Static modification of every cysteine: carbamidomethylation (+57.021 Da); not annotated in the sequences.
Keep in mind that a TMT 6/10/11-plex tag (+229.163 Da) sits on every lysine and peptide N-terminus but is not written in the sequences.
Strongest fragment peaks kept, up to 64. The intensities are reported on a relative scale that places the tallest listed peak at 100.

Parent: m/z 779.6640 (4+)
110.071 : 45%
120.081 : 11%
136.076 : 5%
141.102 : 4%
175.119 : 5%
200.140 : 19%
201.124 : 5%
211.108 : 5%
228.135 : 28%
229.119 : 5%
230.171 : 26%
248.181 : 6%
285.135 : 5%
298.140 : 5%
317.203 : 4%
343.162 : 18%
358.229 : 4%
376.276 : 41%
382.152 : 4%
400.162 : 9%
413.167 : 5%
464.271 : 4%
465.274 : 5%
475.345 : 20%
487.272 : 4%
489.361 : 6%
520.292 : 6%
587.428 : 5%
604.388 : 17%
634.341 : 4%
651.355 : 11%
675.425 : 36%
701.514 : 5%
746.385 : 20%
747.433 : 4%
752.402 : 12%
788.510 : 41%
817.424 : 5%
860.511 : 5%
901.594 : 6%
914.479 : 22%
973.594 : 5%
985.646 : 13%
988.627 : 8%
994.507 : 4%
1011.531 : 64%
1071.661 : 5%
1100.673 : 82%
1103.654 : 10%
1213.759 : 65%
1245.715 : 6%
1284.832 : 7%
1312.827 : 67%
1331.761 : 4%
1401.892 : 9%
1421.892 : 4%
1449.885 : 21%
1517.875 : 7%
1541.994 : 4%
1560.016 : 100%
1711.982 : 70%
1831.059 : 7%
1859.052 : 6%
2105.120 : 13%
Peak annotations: 175.119 -> y1 +R; 520.292 -> y4 +TLM; 746.385 -> y6 +PE; 817.424 -> y7 +A; 914.479 -> y8 +P; 1011.531 -> y9 +P; 587.428 -> b1 +K; 985.646 -> b5; 1100.673 -> b6 +D; 1213.759 -> b7 +L; 1312.827 -> b8 +V; 1449.885 -> b9 +H; 1711.982 -> b11 +FD; 1859.052 -> b12 +F; 2105.120 -> b14 +MD; 994.507 -> y9-NH3; 1284.832 -> a8; 1421.892 -> a9; 1831.059 -> a12; 201.124 -> int ID-CO; 229.119 -> int ID; 285.135 -> int HF; 298.140 -> int APE; 400.162 -> int HFD; 110.071 -> Imm-H; 120.081 -> Imm-F; 230.171 -> tag ion
Ranking: {"KLGIDDLVHFDFMDPPAPETLMR": "99%"}
Chemical formula: C136[13C]8H225N31[15N]2O39S2; Matched intensity: 55%; Cleavages seen: 14 of 22; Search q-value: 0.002; From protein: ATP-dependent RNA helicase DHX15 (DHX15, O43143); Position in protein: 516-538; Taxon: Homo sapiens; Observed mass: 3114.627 Da; Stretches of unproven order: L2-D5, F10-D11, M13-D14, P18-E19, T20-M22

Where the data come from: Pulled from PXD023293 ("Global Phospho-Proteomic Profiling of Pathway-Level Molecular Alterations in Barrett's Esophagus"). The sample material stems from Homo sapiens. Cleavage enzyme: trypsin. Instrument of acquisition: Q Exactive HF-X. Charge deconvolution was applied to those fragments whose charge was readable.